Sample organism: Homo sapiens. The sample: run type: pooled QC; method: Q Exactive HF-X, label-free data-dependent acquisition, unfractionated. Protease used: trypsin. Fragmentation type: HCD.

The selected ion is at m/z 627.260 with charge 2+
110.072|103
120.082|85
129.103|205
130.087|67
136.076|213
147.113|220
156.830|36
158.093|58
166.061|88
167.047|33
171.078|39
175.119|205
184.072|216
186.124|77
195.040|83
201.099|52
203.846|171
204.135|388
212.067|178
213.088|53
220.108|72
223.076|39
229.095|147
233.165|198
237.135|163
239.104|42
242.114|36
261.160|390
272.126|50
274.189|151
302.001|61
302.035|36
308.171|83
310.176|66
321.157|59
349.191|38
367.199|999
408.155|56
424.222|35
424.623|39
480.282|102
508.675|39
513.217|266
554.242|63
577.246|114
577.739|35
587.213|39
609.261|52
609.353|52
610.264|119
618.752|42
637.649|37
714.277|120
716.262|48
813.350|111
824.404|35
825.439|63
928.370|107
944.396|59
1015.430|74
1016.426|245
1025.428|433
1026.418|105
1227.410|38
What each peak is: 147.113: y1 +K; 310.176: y2 +Y; 554.242: y4 +DE; 714.277: y5 +C[+57.0215]; 813.350: y6 +V; 928.370: y7 +D; 1025.428: y8 +P; 513.217: y8(2+); 229.095: b2 +NN; 129.103: y1-18; 130.087: y1-17; 212.067: b2-17; 201.099: a2; 618.752: p-17(2+); 587.213: int PDVC[+57.0215]D; 716.262: int PDVC[+57.0215]DE; 136.076: Y immonium
ID: NNPDVC[+57.0215]DEYK (confidence 0.99)
Mods: carbamidomethylation on C6
Elemental formula: C51H76N14O21S
Theoretical neutral mass: 1252.5030 Da
Share of listed intensity explained: 31%
Cleavages seen: 7 of 9
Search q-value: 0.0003
Stretches of unproven order: D7-E8